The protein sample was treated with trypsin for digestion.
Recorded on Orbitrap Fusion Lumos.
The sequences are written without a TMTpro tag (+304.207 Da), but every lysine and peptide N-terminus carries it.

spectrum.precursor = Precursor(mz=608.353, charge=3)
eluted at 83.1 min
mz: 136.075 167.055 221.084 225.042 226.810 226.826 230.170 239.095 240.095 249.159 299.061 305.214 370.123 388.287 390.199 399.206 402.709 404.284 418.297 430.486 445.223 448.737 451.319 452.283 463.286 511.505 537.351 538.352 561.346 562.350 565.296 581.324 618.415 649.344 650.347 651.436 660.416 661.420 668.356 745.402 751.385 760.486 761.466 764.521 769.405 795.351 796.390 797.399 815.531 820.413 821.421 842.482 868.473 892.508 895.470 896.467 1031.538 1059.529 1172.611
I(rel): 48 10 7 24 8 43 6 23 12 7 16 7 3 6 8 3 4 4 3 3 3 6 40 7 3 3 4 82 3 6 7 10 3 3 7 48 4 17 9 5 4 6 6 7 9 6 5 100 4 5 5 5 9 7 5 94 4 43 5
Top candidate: FESEVYILSK
Assignment confidence: very strong, 99%
Mods: only the fixed ones; Calculated monoisotopic mass: 1822.0373 Da; Matched intensity: 63%; Backbone bonds with an ion: 9 of 9
Identified fragments: {"imm Y": 136.075, "whole tag": 305.214, "y1": 451.319, "b1": 452.283, "y2": 538.352, "b2": 581.324, "b3-H2O": 650.347, "y3": 651.436, "b3": 668.356, "y4": 764.521, "a4": 769.405, "b4": 797.399, "a5": 868.473, "b5": 896.467, "a6": 1031.538, "b6": 1059.529, "b7": 1172.611}